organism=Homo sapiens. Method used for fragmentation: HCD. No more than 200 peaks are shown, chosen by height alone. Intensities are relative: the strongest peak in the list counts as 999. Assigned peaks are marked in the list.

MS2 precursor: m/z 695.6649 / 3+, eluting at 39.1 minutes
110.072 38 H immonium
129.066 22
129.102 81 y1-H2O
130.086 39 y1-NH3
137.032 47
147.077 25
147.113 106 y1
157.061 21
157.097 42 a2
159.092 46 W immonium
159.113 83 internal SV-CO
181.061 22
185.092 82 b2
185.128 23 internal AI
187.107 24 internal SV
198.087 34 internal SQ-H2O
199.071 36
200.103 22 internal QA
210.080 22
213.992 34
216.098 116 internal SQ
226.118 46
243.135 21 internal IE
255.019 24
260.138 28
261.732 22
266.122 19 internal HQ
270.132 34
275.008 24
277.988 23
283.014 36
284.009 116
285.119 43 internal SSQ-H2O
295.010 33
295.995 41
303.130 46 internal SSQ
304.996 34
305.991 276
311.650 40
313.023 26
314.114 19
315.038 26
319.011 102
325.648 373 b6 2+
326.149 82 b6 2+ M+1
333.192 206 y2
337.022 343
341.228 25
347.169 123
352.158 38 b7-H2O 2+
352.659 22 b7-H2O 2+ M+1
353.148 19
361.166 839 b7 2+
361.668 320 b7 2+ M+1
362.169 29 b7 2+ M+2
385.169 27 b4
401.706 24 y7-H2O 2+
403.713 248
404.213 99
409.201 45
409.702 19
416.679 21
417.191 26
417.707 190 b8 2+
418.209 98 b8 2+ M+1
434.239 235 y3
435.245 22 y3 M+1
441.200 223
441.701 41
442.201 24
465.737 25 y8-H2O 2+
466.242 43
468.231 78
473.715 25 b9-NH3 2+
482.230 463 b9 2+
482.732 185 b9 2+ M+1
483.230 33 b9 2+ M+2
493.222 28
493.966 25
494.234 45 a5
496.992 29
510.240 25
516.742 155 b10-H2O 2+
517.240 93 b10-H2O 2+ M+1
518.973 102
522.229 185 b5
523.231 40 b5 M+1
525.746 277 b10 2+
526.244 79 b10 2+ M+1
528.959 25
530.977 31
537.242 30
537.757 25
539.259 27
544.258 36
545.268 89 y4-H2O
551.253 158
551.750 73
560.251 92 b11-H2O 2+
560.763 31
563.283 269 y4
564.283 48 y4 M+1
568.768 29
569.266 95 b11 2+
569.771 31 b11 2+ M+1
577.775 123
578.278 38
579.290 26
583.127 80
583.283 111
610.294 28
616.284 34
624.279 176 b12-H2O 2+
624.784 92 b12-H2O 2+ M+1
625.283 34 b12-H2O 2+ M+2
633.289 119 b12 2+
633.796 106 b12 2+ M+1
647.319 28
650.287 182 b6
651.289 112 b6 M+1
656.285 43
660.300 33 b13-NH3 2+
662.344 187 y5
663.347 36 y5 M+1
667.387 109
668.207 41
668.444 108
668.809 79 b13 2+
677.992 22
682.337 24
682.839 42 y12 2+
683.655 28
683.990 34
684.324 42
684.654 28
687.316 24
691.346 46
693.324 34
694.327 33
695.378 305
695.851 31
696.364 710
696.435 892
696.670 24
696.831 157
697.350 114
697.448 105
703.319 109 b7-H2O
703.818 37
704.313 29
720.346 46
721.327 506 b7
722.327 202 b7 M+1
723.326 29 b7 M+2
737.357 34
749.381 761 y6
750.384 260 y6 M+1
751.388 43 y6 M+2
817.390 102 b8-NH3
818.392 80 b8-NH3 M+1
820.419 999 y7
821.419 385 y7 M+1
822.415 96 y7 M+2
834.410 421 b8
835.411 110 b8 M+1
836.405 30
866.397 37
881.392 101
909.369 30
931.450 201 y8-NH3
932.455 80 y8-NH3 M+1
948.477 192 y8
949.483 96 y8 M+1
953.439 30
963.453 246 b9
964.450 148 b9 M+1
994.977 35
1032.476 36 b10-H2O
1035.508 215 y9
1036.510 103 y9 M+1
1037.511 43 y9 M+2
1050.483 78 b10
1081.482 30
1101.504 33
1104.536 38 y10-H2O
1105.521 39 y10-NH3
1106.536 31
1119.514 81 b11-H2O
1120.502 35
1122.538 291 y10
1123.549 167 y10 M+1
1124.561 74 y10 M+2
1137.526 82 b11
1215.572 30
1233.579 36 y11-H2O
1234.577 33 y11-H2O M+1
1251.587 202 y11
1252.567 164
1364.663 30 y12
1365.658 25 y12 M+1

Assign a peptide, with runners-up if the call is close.
PSAEHQAIESSQASVETWK
Estimated probability: 99%

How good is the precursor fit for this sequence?
The calculated m/z comes out at 695.6676, for an error of -3.9 ppm.